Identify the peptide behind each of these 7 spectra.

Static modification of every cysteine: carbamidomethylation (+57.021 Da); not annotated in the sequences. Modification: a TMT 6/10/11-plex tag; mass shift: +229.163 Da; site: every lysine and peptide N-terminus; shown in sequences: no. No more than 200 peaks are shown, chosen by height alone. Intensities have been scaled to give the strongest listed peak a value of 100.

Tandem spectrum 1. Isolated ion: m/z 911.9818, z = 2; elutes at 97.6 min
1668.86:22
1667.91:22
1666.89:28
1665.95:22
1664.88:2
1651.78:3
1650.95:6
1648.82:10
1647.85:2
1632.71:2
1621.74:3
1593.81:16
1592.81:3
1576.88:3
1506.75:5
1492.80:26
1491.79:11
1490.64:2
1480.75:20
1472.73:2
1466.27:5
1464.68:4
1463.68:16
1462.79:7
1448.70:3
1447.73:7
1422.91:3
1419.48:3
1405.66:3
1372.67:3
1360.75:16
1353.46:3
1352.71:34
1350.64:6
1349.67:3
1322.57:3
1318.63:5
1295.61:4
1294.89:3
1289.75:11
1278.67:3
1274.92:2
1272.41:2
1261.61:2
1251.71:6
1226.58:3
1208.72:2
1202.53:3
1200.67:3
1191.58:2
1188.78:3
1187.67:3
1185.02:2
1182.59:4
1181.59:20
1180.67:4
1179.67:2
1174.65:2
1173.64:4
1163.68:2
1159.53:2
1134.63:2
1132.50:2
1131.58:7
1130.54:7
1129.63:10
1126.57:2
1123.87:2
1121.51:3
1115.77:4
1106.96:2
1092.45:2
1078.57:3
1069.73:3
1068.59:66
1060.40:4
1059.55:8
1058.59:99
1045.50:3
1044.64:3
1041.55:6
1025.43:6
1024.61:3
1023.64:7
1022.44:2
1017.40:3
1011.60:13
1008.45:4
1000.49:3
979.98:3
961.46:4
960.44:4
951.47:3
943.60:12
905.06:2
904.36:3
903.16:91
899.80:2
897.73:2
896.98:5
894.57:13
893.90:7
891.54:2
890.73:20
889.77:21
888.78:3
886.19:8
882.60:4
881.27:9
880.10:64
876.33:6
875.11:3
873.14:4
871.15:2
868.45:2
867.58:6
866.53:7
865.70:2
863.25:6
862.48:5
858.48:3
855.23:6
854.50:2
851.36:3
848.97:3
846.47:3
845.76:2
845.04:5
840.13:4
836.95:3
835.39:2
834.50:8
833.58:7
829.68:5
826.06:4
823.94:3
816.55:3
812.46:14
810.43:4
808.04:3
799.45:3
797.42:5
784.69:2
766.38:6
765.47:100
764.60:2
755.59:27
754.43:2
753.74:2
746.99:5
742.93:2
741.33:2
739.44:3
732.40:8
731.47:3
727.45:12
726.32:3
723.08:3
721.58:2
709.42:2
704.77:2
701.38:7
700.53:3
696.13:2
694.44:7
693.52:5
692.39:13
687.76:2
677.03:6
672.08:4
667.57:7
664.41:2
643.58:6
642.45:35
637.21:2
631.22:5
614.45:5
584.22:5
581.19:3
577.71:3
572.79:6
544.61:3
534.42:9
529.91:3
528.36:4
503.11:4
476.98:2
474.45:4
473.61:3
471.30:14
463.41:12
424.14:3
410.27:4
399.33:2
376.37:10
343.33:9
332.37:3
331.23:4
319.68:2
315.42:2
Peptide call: LQGNIGMDACASK
Posterior probability: 0.99
Next best: n/a
Molecular formula: C70[13C]8H133N19[15N]2O24S2; Monoisotopic mass: 1821.9483 Da; Share of listed intensity explained: 47%; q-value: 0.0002; Source protein: AHNAK nucleoprotein (Ahnak, E9Q616); Species: Mus musculus
Fragment ions: 343.33 -> b(1); 376.37 -> y(1); 463.41 -> y(2); 471.30 -> b(2); 528.36 -> b(3); 534.42 -> y(3); 614.45 -> a(4); 642.45 -> b(4); 643.58 -> b(4) 13C; 694.44 -> y(4); 727.45 -> a(5); 755.59 -> b(5); 765.47 -> y(5); 766.38 -> y(5) 13C; 812.46 -> b(6); 862.48 -> y(6)-H2O; 903.16 -> prec-H2O^2+; 943.60 -> b(7); 1011.60 -> y(7); 1041.55 -> b(8)-NH3; 1058.59 -> b(8); 1059.55 -> b(8) 13C; 1068.59 -> y(8); 1069.73 -> y(8) 13C; 1129.63 -> b(9); 1130.54 -> b(9) 13C; 1181.59 -> y(9); 1182.59 -> y(9) 13C; 1278.67 -> y(10)-NH3; 1289.75 -> b(10); 1352.71 -> y(11); 1360.75 -> b(11); 1447.73 -> b(12); 1448.70 -> b(12) 13C; 1462.79 -> y(12)-H2O; 1463.68 -> y(12)-NH3; 1464.68 -> y(12)-NH3 13C; 1480.75 -> y(12)

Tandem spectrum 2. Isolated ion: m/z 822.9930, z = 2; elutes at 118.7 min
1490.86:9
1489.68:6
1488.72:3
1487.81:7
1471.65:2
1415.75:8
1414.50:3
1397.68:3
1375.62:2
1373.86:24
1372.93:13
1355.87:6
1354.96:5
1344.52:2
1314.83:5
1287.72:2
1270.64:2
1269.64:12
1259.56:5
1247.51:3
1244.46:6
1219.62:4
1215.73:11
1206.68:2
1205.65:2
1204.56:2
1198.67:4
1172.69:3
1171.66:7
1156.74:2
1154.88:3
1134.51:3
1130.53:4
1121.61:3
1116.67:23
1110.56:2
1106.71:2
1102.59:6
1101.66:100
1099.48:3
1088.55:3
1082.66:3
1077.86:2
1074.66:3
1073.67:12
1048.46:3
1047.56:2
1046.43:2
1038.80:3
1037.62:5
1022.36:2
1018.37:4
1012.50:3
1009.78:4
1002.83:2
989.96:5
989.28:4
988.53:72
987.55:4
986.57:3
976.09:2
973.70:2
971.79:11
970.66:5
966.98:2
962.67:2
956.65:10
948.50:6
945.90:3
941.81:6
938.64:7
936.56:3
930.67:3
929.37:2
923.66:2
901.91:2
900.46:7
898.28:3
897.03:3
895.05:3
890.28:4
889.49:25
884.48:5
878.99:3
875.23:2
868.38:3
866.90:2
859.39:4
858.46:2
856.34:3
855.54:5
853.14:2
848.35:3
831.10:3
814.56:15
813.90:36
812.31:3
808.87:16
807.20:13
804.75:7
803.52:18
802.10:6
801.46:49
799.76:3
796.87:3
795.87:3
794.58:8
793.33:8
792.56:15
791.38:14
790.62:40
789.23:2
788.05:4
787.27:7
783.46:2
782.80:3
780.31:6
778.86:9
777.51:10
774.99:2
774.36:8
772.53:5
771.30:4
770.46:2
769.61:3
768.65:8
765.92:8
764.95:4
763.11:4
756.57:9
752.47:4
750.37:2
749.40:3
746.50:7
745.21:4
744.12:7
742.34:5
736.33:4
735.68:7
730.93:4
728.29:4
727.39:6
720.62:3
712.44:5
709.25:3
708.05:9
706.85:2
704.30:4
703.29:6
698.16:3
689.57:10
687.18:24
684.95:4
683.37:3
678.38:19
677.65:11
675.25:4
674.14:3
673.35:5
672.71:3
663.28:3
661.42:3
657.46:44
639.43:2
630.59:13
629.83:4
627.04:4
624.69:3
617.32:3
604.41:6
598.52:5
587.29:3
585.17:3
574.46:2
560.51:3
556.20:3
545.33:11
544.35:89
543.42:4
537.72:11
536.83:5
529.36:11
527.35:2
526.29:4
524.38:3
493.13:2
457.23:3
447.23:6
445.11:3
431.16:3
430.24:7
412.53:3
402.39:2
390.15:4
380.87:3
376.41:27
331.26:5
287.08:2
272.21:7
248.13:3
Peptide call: TVVCEAVIPAK
Posterior probability: 0.99
Next best: n/a
Molecular formula: C68[13C]8H131N15[15N]2O20S; Monoisotopic mass: 1643.9686 Da; Share of listed intensity explained: 37%; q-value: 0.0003; Source protein: 3-hydroxy-3-methylglutaryl-coenzyme A reductase (Hmgcr, Q01237); Species: Mus musculus
Fragment ions: 331.26 -> b(1); 376.41 -> y(1); 447.23 -> y(2); 529.36 -> b(3); 544.35 -> y(3); 545.33 -> y(3) 13C; 657.46 -> y(4); 661.42 -> a(4); 689.57 -> b(4); 756.57 -> y(5); 813.90 -> prec-H2O^2+; 889.49 -> b(6); 938.64 -> y(7)-H2O; 956.65 -> y(7); 988.53 -> b(7); 1073.67 -> a(8); 1101.66 -> b(8); 1102.59 -> b(8) 13C; 1116.67 -> y(8); 1215.73 -> y(9); 1269.64 -> b(10); 1270.64 -> b(10) 13C; 1314.83 -> y(10)

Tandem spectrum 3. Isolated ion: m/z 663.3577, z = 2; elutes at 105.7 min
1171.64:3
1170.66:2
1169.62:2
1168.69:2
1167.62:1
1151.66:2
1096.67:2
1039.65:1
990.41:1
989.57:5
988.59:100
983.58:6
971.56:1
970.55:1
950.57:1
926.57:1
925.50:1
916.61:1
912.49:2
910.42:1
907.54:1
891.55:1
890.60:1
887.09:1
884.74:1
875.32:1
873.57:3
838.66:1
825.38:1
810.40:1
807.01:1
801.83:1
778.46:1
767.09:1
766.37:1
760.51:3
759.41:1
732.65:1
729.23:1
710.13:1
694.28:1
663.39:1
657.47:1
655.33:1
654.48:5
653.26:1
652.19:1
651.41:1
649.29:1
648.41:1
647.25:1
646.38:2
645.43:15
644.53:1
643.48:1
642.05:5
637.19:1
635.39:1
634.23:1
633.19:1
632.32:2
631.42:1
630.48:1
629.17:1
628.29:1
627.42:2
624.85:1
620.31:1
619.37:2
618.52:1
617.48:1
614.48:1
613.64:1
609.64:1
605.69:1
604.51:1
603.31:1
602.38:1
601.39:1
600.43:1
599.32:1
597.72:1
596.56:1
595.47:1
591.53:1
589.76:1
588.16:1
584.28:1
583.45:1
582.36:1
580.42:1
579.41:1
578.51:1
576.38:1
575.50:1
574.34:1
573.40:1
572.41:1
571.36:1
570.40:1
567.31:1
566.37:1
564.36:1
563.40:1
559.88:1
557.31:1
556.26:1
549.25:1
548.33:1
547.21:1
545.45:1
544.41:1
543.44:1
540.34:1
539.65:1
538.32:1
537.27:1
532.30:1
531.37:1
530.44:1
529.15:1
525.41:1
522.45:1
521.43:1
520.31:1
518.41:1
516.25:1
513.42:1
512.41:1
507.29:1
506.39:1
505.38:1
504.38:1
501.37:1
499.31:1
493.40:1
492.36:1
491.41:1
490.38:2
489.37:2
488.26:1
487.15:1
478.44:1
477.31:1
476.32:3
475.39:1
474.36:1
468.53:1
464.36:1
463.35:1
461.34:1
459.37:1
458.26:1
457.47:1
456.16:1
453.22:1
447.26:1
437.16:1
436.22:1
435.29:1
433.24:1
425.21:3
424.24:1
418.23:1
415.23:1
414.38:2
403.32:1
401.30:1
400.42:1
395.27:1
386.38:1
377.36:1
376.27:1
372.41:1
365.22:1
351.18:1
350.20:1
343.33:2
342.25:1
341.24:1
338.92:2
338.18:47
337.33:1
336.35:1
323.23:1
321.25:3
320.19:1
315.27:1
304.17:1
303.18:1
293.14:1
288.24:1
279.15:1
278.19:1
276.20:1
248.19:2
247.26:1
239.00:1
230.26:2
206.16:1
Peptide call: LASMQLDYR
Posterior probability: 0.99
Next best: n/a
Molecular formula: C55[13C]4H97N14[15N]O17S; Monoisotopic mass: 1324.7012 Da; Share of listed intensity explained: 54%; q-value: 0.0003; Source protein: Cation-independent mannose-6-phosphate receptor (Igf2r, Q07113); Species: Mus musculus
Fragment ions: 321.25 -> y(2)-NH3; 338.18 -> y(2); 343.33 -> b(1); 632.32 -> b(4); 654.48 -> prec-H2O^2+; 760.51 -> b(5); 873.57 -> b(6); 912.49 -> y(7); 983.58 -> y(8); 988.59 -> b(7); 989.57 -> b(7) 13C

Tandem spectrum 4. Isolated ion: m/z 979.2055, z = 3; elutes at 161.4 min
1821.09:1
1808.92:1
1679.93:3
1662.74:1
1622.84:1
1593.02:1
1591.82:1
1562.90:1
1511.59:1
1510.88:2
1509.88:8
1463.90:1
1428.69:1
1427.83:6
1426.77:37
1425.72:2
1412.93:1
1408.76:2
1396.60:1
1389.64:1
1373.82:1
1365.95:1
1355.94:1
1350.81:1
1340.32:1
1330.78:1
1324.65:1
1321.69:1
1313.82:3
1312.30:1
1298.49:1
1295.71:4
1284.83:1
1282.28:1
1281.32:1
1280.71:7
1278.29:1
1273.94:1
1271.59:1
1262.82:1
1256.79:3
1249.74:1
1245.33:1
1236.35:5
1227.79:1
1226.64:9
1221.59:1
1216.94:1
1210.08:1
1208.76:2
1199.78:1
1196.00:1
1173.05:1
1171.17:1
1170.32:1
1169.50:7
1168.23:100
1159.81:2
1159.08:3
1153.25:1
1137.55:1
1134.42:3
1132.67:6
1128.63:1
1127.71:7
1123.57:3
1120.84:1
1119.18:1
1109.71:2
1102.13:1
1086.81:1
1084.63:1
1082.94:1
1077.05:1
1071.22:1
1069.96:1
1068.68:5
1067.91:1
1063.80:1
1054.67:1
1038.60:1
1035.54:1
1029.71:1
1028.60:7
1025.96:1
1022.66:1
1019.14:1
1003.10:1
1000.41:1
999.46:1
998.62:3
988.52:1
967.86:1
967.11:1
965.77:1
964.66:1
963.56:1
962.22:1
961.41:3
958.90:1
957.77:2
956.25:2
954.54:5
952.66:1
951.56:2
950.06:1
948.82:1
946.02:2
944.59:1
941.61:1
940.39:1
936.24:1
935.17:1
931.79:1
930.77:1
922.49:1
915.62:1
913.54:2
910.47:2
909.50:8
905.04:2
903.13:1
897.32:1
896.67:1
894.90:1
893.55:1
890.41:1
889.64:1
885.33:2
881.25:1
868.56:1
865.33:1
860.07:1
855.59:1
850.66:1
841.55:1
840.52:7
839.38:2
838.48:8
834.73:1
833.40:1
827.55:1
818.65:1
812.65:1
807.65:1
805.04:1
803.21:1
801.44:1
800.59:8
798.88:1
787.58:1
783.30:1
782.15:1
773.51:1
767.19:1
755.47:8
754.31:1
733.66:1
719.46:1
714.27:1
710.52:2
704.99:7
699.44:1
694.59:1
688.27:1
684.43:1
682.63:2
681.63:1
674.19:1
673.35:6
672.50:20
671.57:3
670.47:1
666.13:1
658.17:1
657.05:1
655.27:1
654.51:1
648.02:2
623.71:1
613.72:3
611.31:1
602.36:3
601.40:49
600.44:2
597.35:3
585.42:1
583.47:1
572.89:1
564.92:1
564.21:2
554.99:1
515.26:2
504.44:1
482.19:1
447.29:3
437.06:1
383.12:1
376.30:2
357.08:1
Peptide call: GEVSAPDLEVSLPGVEVDIQAPGAK
Posterior probability: 0.99
Next best: n/a
Molecular formula: C124[13C]8H217N29[15N]2O43; Monoisotopic mass: 2934.5956 Da; Share of listed intensity explained: 43%; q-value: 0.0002; Source protein: AHNAK nucleoprotein 2 (Ahnak2, A0A7N9VR94); Species: Mus musculus
Fragment ions: 376.30 -> y(1); 447.29 -> y(2); 515.26 -> b(3); 601.40 -> y(4); 672.50 -> y(5); 704.99 -> b(12)-H2O^2+; 755.47 -> y(13)^2+; 800.59 -> y(6); 801.44 -> y(6) 13C; 840.52 -> b(15)^2+; 954.54 -> b(17)^2+; 998.62 -> b(8); 999.46 -> b(8) 13C; 1028.60 -> y(8); 1029.71 -> y(8) 13C; 1068.68 -> b(19)^2+; 1127.71 -> y(9); 1128.63 -> y(9) 13C; 1226.64 -> b(10); 1227.79 -> b(10) 13C; 1236.35 -> b(23)-H2O^2+; 1256.79 -> y(10); 1280.71 -> b(24)^2+; 1295.71 -> b(11)-H2O; 1313.82 -> b(11); 1426.77 -> b(12); 1427.83 -> b(12) 13C; 1509.88 -> y(13); 1510.88 -> y(13) 13C; 1679.93 -> b(15)

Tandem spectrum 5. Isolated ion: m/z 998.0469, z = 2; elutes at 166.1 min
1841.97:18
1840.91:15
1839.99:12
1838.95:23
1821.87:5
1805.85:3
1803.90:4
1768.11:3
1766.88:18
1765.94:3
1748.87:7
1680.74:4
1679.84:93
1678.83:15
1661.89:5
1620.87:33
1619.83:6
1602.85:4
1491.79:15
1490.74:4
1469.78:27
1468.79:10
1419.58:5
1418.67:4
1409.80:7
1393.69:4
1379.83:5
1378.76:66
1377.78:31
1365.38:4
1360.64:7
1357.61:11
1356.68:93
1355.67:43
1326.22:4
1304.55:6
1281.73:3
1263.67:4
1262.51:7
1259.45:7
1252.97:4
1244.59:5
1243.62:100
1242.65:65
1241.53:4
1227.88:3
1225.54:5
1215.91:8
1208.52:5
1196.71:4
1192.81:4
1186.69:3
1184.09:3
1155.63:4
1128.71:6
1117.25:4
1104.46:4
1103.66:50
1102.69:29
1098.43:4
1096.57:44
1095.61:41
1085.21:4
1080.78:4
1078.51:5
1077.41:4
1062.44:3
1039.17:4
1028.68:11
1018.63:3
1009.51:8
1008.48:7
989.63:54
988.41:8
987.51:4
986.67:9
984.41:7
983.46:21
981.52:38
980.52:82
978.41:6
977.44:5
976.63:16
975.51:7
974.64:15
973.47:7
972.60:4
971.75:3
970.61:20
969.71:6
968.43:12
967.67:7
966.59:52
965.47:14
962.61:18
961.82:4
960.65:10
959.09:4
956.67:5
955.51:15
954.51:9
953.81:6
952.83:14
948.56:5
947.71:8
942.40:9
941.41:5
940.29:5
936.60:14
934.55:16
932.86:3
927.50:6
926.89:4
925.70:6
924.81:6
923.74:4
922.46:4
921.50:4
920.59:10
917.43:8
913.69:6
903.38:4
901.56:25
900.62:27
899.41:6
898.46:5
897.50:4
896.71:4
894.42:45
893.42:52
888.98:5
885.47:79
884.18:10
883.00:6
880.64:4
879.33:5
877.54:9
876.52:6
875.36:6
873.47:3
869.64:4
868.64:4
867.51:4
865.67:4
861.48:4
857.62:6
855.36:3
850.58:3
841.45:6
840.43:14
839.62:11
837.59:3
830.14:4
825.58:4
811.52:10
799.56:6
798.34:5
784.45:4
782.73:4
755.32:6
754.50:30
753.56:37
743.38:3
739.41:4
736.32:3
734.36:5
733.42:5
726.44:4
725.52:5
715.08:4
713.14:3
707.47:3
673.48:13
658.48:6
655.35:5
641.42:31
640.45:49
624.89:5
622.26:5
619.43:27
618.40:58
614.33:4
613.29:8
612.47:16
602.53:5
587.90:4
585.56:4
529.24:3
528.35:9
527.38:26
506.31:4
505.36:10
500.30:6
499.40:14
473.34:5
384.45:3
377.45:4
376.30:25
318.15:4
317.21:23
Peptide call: SPLIIFSDCDLEK
Posterior probability: 0.99
Next best: n/a
Molecular formula: C84[13C]8H149N17[15N]2O27S; Monoisotopic mass: 1994.0800 Da; Share of listed intensity explained: 26%; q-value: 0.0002; Source protein: Mitochondrial 10-formyltetrahydrofolate dehydrogenase (Aldh1l2, Q8K009); Species: Mus musculus
Fragment ions: 317.21 -> b(1); 376.30 -> y(1); 377.45 -> y(1) 13C; 499.40 -> a(3); 505.36 -> y(2); 506.31 -> y(2) 13C; 527.38 -> b(3); 528.35 -> b(3) 13C; 612.47 -> a(4); 618.40 -> y(3); 619.43 -> y(3) 13C; 640.45 -> b(4); 725.52 -> a(5); 733.42 -> y(4); 753.56 -> b(5); 876.52 -> y(5)-NH3; 893.42 -> y(5); 900.62 -> b(6); 969.71 -> b(7)-H2O; 1008.48 -> y(6); 1078.51 -> y(7)-NH3; 1095.61 -> y(7); 1102.69 -> b(8); 1242.65 -> y(8); 1355.67 -> y(9); 1377.78 -> b(10); 1468.79 -> y(10); 1490.74 -> b(11); 1619.83 -> b(12); 1661.89 -> y(12)-NH3; 1678.83 -> y(12)

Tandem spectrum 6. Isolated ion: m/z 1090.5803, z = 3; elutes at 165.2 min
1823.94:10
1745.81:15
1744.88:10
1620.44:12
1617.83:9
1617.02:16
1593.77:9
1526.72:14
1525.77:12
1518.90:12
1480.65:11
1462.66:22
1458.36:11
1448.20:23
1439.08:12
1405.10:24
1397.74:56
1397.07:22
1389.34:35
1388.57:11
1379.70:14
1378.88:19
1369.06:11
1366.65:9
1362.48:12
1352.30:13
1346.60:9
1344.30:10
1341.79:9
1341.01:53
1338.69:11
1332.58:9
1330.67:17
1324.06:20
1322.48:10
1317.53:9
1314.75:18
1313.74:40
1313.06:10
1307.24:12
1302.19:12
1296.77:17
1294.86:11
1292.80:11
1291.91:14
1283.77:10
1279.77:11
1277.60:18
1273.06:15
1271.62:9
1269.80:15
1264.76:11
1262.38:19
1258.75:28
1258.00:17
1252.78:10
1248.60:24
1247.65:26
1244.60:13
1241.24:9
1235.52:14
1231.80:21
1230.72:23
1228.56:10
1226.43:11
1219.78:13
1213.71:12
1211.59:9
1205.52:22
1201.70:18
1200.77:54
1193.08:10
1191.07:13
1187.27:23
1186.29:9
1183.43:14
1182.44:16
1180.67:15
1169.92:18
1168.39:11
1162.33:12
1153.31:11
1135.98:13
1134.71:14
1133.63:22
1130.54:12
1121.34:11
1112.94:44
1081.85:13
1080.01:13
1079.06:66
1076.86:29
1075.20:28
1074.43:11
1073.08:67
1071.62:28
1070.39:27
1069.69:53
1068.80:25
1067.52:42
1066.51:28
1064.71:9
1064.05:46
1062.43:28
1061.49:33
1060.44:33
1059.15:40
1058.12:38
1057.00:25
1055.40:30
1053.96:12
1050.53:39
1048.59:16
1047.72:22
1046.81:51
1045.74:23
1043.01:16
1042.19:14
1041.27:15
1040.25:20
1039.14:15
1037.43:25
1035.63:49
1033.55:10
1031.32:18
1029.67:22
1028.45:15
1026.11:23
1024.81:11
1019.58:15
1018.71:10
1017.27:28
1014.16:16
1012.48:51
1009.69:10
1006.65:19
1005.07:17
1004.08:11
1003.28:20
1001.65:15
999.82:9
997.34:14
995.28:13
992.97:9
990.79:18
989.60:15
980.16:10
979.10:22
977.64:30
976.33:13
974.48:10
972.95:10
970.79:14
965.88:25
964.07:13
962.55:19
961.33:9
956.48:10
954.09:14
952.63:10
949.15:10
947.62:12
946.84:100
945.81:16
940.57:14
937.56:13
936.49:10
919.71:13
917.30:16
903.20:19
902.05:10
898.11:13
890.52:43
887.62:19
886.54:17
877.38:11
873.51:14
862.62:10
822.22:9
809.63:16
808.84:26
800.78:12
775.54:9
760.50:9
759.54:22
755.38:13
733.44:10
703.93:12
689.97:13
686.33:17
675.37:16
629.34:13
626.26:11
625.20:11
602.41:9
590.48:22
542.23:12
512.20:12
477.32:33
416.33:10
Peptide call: SVVNGSINTVLGM[Oxidation]VQFMNSGVDNAITK
Posterior probability: 0.98
Next best: n/a
Molecular formula: C135[13C]8H239N35[15N]2O45S2; Monoisotopic mass: 3268.7201 Da; Share of listed intensity explained: 21%; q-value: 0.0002; Source protein: Perilipin-2 (Plin2, P43883); Species: Mus musculus
Fragment ions: 416.33 -> b(2); 477.32 -> y(2); 590.48 -> y(3); 629.34 -> b(4); 686.33 -> b(5); 759.54 -> b(13)^2+; 775.54 -> y(5); 886.54 -> b(7); 890.52 -> y(6); 946.84 -> b(16)^2+; 979.10 -> y(16)^2+; 989.60 -> y(7); 1012.48 -> b(17)^2+; 1035.63 -> y(17)^2+; 1112.94 -> b(19)^2+; 1133.63 -> y(9); 1134.71 -> y(9) 13C; 1200.77 -> b(10); 1201.70 -> b(10) 13C; 1247.65 -> y(10); 1248.60 -> y(10) 13C; 1313.74 -> b(11); 1314.75 -> b(11) 13C; 1341.01 -> b(24)^2+; 1525.77 -> y(12); 1526.72 -> y(12) 13C; 1744.88 -> b(15)

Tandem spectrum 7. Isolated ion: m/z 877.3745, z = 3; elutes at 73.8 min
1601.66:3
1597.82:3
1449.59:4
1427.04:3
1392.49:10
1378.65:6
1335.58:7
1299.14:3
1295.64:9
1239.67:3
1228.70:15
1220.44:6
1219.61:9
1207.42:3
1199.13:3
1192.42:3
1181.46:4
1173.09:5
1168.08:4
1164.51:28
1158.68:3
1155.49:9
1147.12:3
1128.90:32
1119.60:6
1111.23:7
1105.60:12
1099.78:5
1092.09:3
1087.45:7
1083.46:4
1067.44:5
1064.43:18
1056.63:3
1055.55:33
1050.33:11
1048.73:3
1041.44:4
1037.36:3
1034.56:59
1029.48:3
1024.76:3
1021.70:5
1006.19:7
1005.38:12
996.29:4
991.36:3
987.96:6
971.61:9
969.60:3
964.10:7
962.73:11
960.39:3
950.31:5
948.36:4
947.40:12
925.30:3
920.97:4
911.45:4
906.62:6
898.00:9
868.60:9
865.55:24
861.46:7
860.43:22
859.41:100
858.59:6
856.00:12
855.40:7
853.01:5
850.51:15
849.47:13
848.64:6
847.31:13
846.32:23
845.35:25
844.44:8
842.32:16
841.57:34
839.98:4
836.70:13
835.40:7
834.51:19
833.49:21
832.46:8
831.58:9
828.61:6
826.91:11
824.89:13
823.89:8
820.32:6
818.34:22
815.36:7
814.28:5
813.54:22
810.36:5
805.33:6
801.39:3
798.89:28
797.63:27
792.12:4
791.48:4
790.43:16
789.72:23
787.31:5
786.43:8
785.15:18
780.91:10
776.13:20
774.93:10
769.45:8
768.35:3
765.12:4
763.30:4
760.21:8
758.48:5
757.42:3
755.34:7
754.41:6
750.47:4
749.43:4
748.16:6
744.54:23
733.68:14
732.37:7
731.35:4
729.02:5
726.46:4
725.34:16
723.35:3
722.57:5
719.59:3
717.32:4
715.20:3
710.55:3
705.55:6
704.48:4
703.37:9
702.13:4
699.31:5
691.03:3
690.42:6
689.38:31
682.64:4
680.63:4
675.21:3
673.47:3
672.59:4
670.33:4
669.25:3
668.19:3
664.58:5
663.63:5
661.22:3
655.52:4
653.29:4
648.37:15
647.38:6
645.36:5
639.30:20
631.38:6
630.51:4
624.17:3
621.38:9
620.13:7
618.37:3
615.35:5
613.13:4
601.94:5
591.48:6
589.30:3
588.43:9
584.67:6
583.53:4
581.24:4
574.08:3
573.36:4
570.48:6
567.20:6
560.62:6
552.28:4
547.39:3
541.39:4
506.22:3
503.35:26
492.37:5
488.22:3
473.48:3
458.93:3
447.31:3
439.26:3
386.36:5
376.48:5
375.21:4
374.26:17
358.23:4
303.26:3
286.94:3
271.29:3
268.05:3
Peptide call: ETQDSGSGNDDGGFSEEWEAQR
Posterior probability: 0.99
Next best: n/a
Molecular formula: C104[13C]4H157N30[15N]O46; Monoisotopic mass: 2629.1004 Da; Share of listed intensity explained: 30%; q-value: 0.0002; Source protein: Presenilin-1 (Psen1, P49769); Species: Mus musculus
Fragment ions: 303.26 -> y(2); 374.26 -> y(3); 375.21 -> y(3) 13C; 503.35 -> y(4); 588.43 -> b(3); 589.30 -> b(3) 13C; 648.37 -> y(11)^2+; 689.38 -> y(5); 690.42 -> y(5) 13C; 703.37 -> b(4); 704.48 -> b(4) 13C; 725.34 -> b(13)^2+; 790.43 -> b(5); 791.48 -> b(5) 13C; 798.89 -> b(14)^2+; 818.34 -> y(6); 833.49 -> b(15)-H2O^2+; 898.00 -> b(16)-H2O^2+; 947.40 -> y(7); 948.36 -> y(7) 13C; 971.61 -> b(17)^2+; 1034.56 -> y(8); 1055.55 -> b(18)-H2O^2+; 1064.43 -> b(18)^2+; 1105.60 -> b(9); 1128.90 -> b(19)^2+; 1155.49 -> b(20)-H2O^2+; 1164.51 -> b(20)^2+ or y(9)-NH3; 1181.46 -> y(9); 1219.61 -> b(21)-H2O^2+; 1228.70 -> b(21)^2+; 1295.64 -> y(11); 1335.58 -> b(11); 1392.49 -> b(12); 1449.59 -> b(13)

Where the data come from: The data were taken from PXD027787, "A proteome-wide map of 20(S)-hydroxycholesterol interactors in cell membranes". Sample source (organism): Mus musculus. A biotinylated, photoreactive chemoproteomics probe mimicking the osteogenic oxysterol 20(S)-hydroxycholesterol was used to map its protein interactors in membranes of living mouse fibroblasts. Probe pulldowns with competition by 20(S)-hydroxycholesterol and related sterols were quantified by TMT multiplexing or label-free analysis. Recorded for this sample: strain: NIH3T3; material: cell lysate; extract: biotinylated 20(S)-hydroxycholesterol probe pulldown; method: TMT6plex labelling, real-time search. Enzyme used for proteolysis: trypsin. Dissociation method: CID. Fragments were measured at unit resolution, so match them within 0.5 m/z.